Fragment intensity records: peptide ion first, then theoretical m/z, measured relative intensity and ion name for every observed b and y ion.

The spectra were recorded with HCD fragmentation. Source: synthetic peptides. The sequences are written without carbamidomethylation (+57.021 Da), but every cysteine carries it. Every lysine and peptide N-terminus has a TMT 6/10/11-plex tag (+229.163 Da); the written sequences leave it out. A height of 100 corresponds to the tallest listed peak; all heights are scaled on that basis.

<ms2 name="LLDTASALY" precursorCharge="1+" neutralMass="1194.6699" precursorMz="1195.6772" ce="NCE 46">
<data>
<ion Mz="343.254" intensity="71" annotation="b1"/>
<ion Mz="456.338" intensity="24" annotation="b2"/>
<ion Mz="571.365" intensity="100" annotation="b3"/>
<ion Mz="672.413" intensity="18" annotation="b4"/>
<ion Mz="743.450" intensity="7" annotation="b5"/>
<ion Mz="830.482" intensity="3" annotation="b6"/>
</data>
</ms2>

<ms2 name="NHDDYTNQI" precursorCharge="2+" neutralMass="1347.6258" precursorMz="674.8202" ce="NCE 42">
<data>
<ion Mz="132.102" intensity="2" annotation="y1"/>
<ion Mz="344.213" intensity="17" annotation="b1"/>
<ion Mz="356.167" intensity="100" annotation="b4²⁺"/>
<ion Mz="437.698" intensity="7" annotation="b5²⁺"/>
<ion Mz="481.272" intensity="13" annotation="b2"/>
<ion Mz="545.244" intensity="3" annotation="b7²⁺"/>
<ion Mz="596.299" intensity="16" annotation="b3"/>
<ion Mz="711.326" intensity="46" annotation="b4"/>
<ion Mz="874.389" intensity="8" annotation="b5"/>
<ion Mz="975.437" intensity="2" annotation="b6"/>
<ion Mz="1089.480" intensity="3" annotation="b7"/>
</data>
</ms2>

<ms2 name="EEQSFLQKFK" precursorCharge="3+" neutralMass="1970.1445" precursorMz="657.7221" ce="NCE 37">
<data>
<ion Mz="359.213" intensity="76" annotation="b1"/>
<ion Mz="376.276" intensity="91" annotation="y1"/>
<ion Mz="440.805" intensity="26" annotation="y3²⁺"/>
<ion Mz="488.255" intensity="79" annotation="b2"/>
<ion Mz="504.834" intensity="43" annotation="y4²⁺"/>
<ion Mz="523.344" intensity="100" annotation="y2"/>
<ion Mz="561.376" intensity="45" annotation="y5²⁺"/>
<ion Mz="616.314" intensity="50" annotation="b3"/>
<ion Mz="634.910" intensity="30" annotation="y6²⁺"/>
<ion Mz="678.426" intensity="59" annotation="y7²⁺"/>
<ion Mz="703.346" intensity="74" annotation="b4"/>
<ion Mz="724.911" intensity="62" annotation="b8²⁺"/>
<ion Mz="742.456" intensity="45" annotation="y8²⁺"/>
<ion Mz="798.445" intensity="49" annotation="b9²⁺"/>
<ion Mz="806.977" intensity="69" annotation="y9²⁺"/>
<ion Mz="850.414" intensity="73" annotation="b5"/>
<ion Mz="880.602" intensity="47" annotation="y3"/>
<ion Mz="963.498" intensity="47" annotation="b6"/>
<ion Mz="1008.661" intensity="32" annotation="y4"/>
<ion Mz="1091.557" intensity="39" annotation="b7"/>
<ion Mz="1121.745" intensity="23" annotation="y5"/>
<ion Mz="1268.813" intensity="8" annotation="y6"/>
<ion Mz="1355.845" intensity="9" annotation="y7"/>
</data>
</ms2>

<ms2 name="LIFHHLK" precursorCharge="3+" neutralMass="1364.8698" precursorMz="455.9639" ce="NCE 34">
<data>
<ion Mz="313.713" intensity="85" annotation="y3²⁺"/>
<ion Mz="343.254" intensity="31" annotation="b1"/>
<ion Mz="370.736" intensity="3" annotation="b4²⁺"/>
<ion Mz="376.276" intensity="66" annotation="y1"/>
<ion Mz="382.242" intensity="10" annotation="y4²⁺"/>
<ion Mz="439.266" intensity="9" annotation="b5²⁺"/>
<ion Mz="455.777" intensity="6" annotation="y5²⁺"/>
<ion Mz="456.338" intensity="32" annotation="b2"/>
<ion Mz="489.360" intensity="100" annotation="y2"/>
<ion Mz="495.808" intensity="2" annotation="b6²⁺"/>
<ion Mz="512.319" intensity="2" annotation="y6²⁺"/>
<ion Mz="603.407" intensity="57" annotation="b3"/>
<ion Mz="626.419" intensity="39" annotation="y3"/>
<ion Mz="740.466" intensity="43" annotation="b4"/>
<ion Mz="763.478" intensity="2" annotation="y4"/>
<ion Mz="877.525" intensity="1" annotation="b5"/>
</data>
</ms2>

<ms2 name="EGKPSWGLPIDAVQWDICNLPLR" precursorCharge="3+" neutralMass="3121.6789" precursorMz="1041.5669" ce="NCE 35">
<data>
<ion Mz="175.119" intensity="10" annotation="y1"/>
<ion Mz="359.213" intensity="9" annotation="b1"/>
<ion Mz="385.256" intensity="22" annotation="y3"/>
<ion Mz="387.250" intensity="11" annotation="b3²⁺"/>
<ion Mz="416.234" intensity="2" annotation="b2"/>
<ion Mz="435.776" intensity="1" annotation="b4²⁺"/>
<ion Mz="479.292" intensity="12" annotation="b5²⁺"/>
<ion Mz="498.340" intensity="8" annotation="y4"/>
<ion Mz="572.332" intensity="15" annotation="b6²⁺"/>
<ion Mz="600.843" intensity="100" annotation="b7²⁺"/>
<ion Mz="612.383" intensity="7" annotation="y5"/>
<ion Mz="657.385" intensity="98" annotation="b8²⁺"/>
<ion Mz="705.911" intensity="12" annotation="b9²⁺"/>
<ion Mz="762.453" intensity="14" annotation="b10²⁺"/>
<ion Mz="772.413" intensity="17" annotation="y6"/>
<ion Mz="773.492" intensity="24" annotation="b3"/>
<ion Mz="819.966" intensity="91" annotation="b11²⁺"/>
<ion Mz="855.485" intensity="38" annotation="b12²⁺"/>
<ion Mz="870.545" intensity="1" annotation="b4"/>
<ion Mz="885.497" intensity="57" annotation="y7"/>
<ion Mz="905.019" intensity="15" annotation="b13²⁺"/>
<ion Mz="957.577" intensity="6" annotation="b5"/>
<ion Mz="969.048" intensity="11" annotation="b14²⁺"/>
<ion Mz="1000.524" intensity="31" annotation="y8"/>
<ion Mz="1062.088" intensity="1" annotation="b15²⁺"/>
<ion Mz="1119.602" intensity="9" annotation="b16²⁺"/>
<ion Mz="1143.656" intensity="5" annotation="b6"/>
<ion Mz="1186.604" intensity="46" annotation="y9"/>
<ion Mz="1200.678" intensity="28" annotation="b7"/>
<ion Mz="1313.762" intensity="34" annotation="b8"/>
<ion Mz="1314.662" intensity="51" annotation="y10"/>
<ion Mz="1410.815" intensity="1" annotation="b9"/>
<ion Mz="1413.731" intensity="21" annotation="y11"/>
<ion Mz="1474.791" intensity="2" annotation="b22²⁺"/>
<ion Mz="1484.768" intensity="41" annotation="y12"/>
<ion Mz="1523.899" intensity="2" annotation="b10"/>
<ion Mz="1599.795" intensity="24" annotation="y13"/>
<ion Mz="1638.926" intensity="5" annotation="b11"/>
<ion Mz="1709.963" intensity="4" annotation="b12"/>
<ion Mz="1712.879" intensity="7" annotation="y14"/>
<ion Mz="1809.031" intensity="2" annotation="b13"/>
<ion Mz="1809.932" intensity="44" annotation="y15"/>
<ion Mz="1923.016" intensity="2" annotation="y16"/>
<ion Mz="1980.037" intensity="5" annotation="y17"/>
</data>
</ms2>

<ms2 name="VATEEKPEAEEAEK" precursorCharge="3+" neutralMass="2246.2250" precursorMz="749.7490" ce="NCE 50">
<data>
<ion Mz="329.239" intensity="100" annotation="b1"/>
<ion Mz="376.276" intensity="54" annotation="y1"/>
<ion Mz="400.276" intensity="68" annotation="b2"/>
<ion Mz="501.323" intensity="38" annotation="b3"/>
<ion Mz="505.318" intensity="21" annotation="y2"/>
<ion Mz="558.837" intensity="4" annotation="b6²⁺"/>
<ion Mz="576.355" intensity="27" annotation="y3"/>
<ion Mz="630.366" intensity="48" annotation="b4"/>
<ion Mz="671.885" intensity="5" annotation="b8²⁺"/>
<ion Mz="705.398" intensity="10" annotation="y4"/>
<ion Mz="759.409" intensity="41" annotation="b5"/>
<ion Mz="834.441" intensity="6" annotation="y5"/>
<ion Mz="905.478" intensity="11" annotation="y6"/>
<ion Mz="1034.520" intensity="3" annotation="y7"/>
<ion Mz="1131.573" intensity="16" annotation="y8"/>
</data>
</ms2>

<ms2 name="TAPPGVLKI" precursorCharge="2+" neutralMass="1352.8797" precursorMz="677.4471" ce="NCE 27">
<data>
<ion Mz="331.218" intensity="28" annotation="b1"/>
<ion Mz="402.255" intensity="100" annotation="b2"/>
<ion Mz="428.297" intensity="2" annotation="y6²⁺"/>
<ion Mz="476.823" intensity="36" annotation="y7²⁺"/>
<ion Mz="489.360" intensity="7" annotation="y2"/>
<ion Mz="499.308" intensity="4" annotation="b3"/>
<ion Mz="512.342" intensity="3" annotation="y8²⁺"/>
<ion Mz="602.444" intensity="8" annotation="y3"/>
<ion Mz="611.900" intensity="31" annotation="b8²⁺"/>
<ion Mz="653.382" intensity="1" annotation="b5"/>
<ion Mz="701.512" intensity="1" annotation="y4"/>
<ion Mz="752.450" intensity="5" annotation="b6"/>
<ion Mz="758.534" intensity="2" annotation="y5"/>
<ion Mz="855.586" intensity="7" annotation="y6"/>
<ion Mz="865.534" intensity="2" annotation="b7"/>
<ion Mz="952.639" intensity="51" annotation="y7"/>
<ion Mz="1023.676" intensity="10" annotation="y8"/>
</data>
</ms2>

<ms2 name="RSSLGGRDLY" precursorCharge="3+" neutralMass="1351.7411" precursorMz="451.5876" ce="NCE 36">
<data>
<ion Mz="182.081" intensity="32" annotation="y1"/>
<ion Mz="193.639" intensity="21" annotation="b1²⁺"/>
<ion Mz="237.155" intensity="10" annotation="b2²⁺"/>
<ion Mz="280.671" intensity="9" annotation="b3²⁺"/>
<ion Mz="337.213" intensity="3" annotation="b4²⁺"/>
<ion Mz="365.724" intensity="4" annotation="b5²⁺"/>
<ion Mz="394.235" intensity="15" annotation="b6²⁺"/>
<ion Mz="472.285" intensity="4" annotation="b7²⁺"/>
<ion Mz="529.799" intensity="3" annotation="b8²⁺"/>
<ion Mz="623.315" intensity="13" annotation="y5"/>
<ion Mz="680.336" intensity="100" annotation="y6"/>
<ion Mz="787.462" intensity="6" annotation="b6"/>
<ion Mz="793.420" intensity="15" annotation="y7"/>
<ion Mz="880.452" intensity="10" annotation="y8"/>
<ion Mz="967.484" intensity="12" annotation="y9"/>
</data>
</ms2>

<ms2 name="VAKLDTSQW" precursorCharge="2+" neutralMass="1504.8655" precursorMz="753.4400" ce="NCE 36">
<data>
<ion Mz="205.097" intensity="2" annotation="y1"/>
<ion Mz="329.239" intensity="15" annotation="b1"/>
<ion Mz="333.156" intensity="1" annotation="y2"/>
<ion Mz="400.276" intensity="8" annotation="b2"/>
<ion Mz="435.812" intensity="5" annotation="b4²⁺"/>
<ion Mz="493.326" intensity="100" annotation="b5²⁺"/>
<ion Mz="543.850" intensity="14" annotation="b6²⁺"/>
<ion Mz="587.366" intensity="25" annotation="b7²⁺"/>
<ion Mz="651.395" intensity="33" annotation="b8²⁺"/>
<ion Mz="757.534" intensity="5" annotation="b3"/>
<ion Mz="870.618" intensity="3" annotation="b4"/>
<ion Mz="985.645" intensity="11" annotation="b5"/>
<ion Mz="1086.692" intensity="4" annotation="b6"/>
<ion Mz="1106.604" intensity="4" annotation="y7"/>
<ion Mz="1173.724" intensity="4" annotation="b7"/>
<ion Mz="1177.641" intensity="13" annotation="y8"/>
<ion Mz="1301.783" intensity="2" annotation="b8"/>
</data>
</ms2>

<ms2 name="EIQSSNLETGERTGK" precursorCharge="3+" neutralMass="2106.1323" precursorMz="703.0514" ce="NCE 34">
<data>
<ion Mz="345.727" intensity="20" annotation="y4²⁺"/>
<ion Mz="359.213" intensity="60" annotation="b1"/>
<ion Mz="433.297" intensity="20" annotation="y2"/>
<ion Mz="472.297" intensity="40" annotation="b2"/>
<ion Mz="489.283" intensity="100" annotation="y7²⁺"/>
<ion Mz="534.345" intensity="40" annotation="y3"/>
<ion Mz="600.355" intensity="40" annotation="b3"/>
<ion Mz="754.399" intensity="20" annotation="y12²⁺"/>
<ion Mz="818.429" intensity="40" annotation="y13²⁺"/>
<ion Mz="874.971" intensity="40" annotation="y14²⁺"/>
<ion Mz="888.462" intensity="20" annotation="b6"/>
</data>
</ms2>

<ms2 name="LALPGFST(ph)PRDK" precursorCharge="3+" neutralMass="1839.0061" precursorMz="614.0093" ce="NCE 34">
<data>
<ion Mz="343.254" intensity="5" annotation="b1"/>
<ion Mz="372.732" intensity="100" annotation="y4²⁺"/>
<ion Mz="376.276" intensity="6" annotation="y1"/>
<ion Mz="414.291" intensity="6" annotation="b2"/>
<ion Mz="491.303" intensity="3" annotation="y2"/>
<ion Mz="527.375" intensity="16" annotation="b3"/>
<ion Mz="657.326" intensity="2" annotation="y9²⁺"/>
<ion Mz="675.363" intensity="1" annotation="b10²⁺"/>
<ion Mz="681.450" intensity="3" annotation="b5"/>
<ion Mz="744.457" intensity="2" annotation="y4"/>
<ion Mz="749.387" intensity="1" annotation="y11²⁺"/>
<ion Mz="828.518" intensity="3" annotation="b6"/>
</data>
</ms2>